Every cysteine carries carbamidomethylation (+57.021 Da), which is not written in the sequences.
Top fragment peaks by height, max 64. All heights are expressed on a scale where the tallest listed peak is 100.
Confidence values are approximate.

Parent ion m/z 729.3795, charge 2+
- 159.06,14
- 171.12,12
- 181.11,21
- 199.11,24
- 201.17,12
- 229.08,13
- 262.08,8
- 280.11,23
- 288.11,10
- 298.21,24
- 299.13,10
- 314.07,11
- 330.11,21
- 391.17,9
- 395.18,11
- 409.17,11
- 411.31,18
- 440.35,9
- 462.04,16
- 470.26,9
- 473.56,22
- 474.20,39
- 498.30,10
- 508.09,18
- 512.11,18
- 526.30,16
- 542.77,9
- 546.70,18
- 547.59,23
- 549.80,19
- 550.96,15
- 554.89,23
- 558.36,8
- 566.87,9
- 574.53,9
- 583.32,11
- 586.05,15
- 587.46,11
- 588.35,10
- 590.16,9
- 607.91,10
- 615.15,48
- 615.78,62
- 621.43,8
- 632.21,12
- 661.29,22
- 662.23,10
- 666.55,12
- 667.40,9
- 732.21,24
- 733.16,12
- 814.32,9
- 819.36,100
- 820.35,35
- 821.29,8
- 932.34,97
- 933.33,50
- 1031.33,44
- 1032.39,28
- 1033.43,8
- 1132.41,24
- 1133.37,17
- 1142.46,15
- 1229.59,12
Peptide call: IDPTVISAAQAEDK
Estimated probability: 99%
Other possibilities: n/a
Chemical formula: C62H104N16O24
From protein: YARHG domain-containing protein (HMPREF0389_00019, D6GR15)
Protein positions: 285-298
Organism: Filifactor alocis
Observed mass: 1456.744 Da
Peak identities: 201.17 -> a2, 229.08 -> b2, 262.08 -> y2, 298.21 -> a3, 391.17 -> y3, 409.17 -> b4-H2O, 462.04 -> y4, 498.30 -> a5, 508.09 -> b5-H2O, 526.30 -> b5, 566.87 -> y11++, 590.16 -> y5, 615.78 -> y12++, 661.29 -> y6, 662.23 -> y6 iso1, 732.21 -> y7, 733.16 -> y7 iso1, 819.36 -> y8, 820.35 -> y8 iso1, 932.34 -> y9, 933.33 -> y9 iso1, 1031.33 -> y10, 1032.39 -> y10 iso1, 1132.41 -> y11, 1133.37 -> y11 iso1, 1229.59 -> y12

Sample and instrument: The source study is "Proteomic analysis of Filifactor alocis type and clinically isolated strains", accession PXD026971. Taxonomy: Filifactor alocis. The study compares the whole proteomes of a Filifactor alocis reference strain and nine clinical oral isolates by label-free quantification, in triplicate cultures per strain. Strains carrying the RTX toxin gene ftxA are compared with strains lacking it. Sample conditions: material: cells; medium: fastidious anaerobe agar; time: 3 days; extract: tryptic digest (PreOmics iST). Proteolysis was carried out with trypsin. Instrument: Orbitrap Fusion, HCD. Fragment m/z values are accurate only to about 0.5.